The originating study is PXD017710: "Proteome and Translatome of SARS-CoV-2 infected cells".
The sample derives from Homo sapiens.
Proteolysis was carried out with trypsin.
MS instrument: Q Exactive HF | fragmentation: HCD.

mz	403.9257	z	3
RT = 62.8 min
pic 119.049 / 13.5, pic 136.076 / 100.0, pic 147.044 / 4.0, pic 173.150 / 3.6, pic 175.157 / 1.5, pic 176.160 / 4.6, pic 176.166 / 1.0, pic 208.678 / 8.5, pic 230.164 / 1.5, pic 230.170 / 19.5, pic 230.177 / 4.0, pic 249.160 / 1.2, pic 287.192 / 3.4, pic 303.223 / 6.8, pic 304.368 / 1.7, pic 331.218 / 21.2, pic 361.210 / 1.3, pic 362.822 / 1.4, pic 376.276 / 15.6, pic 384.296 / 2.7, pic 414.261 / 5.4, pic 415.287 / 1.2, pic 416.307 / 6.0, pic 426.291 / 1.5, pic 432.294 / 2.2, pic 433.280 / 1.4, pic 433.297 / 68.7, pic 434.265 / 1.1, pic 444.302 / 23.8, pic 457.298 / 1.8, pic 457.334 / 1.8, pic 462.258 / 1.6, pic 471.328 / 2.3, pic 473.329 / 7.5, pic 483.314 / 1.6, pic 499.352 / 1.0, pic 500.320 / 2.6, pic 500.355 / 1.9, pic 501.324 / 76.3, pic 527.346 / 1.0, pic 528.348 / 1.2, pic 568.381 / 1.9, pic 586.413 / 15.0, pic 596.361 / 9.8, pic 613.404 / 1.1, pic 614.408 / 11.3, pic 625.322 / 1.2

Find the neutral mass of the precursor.
Result 1208.755 Da; calc: (m/z − 1.00728) × 3.

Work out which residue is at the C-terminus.
Lysine [K].

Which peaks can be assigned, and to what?
136.08 is immonium Y | 501.32 is b3 | 433.30 is y2 | 444.30 is b2 | 331.22 is b1 | 230.17 is intact tag | 376.28 is y1 | 586.41 is a4 | 614.41 is b4 | 596.36 is y3 | 473.33 is a3 | 303.22 is a1 | 416.31 is a2 | 483.31 is b3-H2O | 426.29 is b2-H2O | 415.29 is y2-H2O

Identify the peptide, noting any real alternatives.
[TMT6plex]-TLGLYGK[TMT6plex] (good, 85%); alternatively [TMT6plex]-TLGIYGK[TMT6plex] (speculative, 10%)
These differ only by I and L, which have the same mass.

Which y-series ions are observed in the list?
y1, y2 and y3.

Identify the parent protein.
Glutathione S-transferase P (GSTP1, P09211), residues 76 to 82 (other genes whose proteins hold it: 1).

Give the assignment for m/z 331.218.
m/z 331.218 is due to b1, that is, the first residue (T), charge 1+.